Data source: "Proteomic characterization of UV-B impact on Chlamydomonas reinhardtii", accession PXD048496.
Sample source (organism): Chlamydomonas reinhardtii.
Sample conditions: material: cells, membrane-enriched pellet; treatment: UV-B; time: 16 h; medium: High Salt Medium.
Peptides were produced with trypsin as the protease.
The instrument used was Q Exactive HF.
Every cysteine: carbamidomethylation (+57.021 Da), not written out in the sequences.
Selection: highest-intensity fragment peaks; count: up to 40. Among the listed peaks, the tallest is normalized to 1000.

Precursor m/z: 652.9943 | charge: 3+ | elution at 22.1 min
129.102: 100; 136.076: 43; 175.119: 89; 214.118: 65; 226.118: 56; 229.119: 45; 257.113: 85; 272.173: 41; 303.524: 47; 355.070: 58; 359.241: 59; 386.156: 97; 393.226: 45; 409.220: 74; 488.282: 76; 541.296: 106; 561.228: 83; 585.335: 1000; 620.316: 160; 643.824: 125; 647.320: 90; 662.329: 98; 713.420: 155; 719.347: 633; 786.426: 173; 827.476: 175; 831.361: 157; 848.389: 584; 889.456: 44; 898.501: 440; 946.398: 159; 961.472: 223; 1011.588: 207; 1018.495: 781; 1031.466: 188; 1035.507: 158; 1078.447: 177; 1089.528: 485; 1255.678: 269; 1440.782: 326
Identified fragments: y1 +R (175.119), y3 +AI (359.241), y4 +E (488.282), y5 +P (585.335), y6 +K (713.420), y7 +N (827.476), y8 +A (898.501), y9 +L (1011.588), y11 +ED (1255.678), y13 +GK (1440.782), y14 2+ +M (786.426), b2 +[+27.9949]-EV (257.113), b3 +E (386.156), b7 (831.361), b8 +D (946.398), a2 (229.119), p-NH3 3+ (647.320)
Ranking:
1. [+27.9949]-EVEMGKEDLANKPEAIR, 85%
2. none of these, 15%
Modifications: formylation on the N-terminus
Mass error: -0.6 ppm
Matched intensity: 45%
Bond coverage: 13 of 16
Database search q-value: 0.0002
Order not shown by the fragments: E1-V2, G5-K6, A15-I16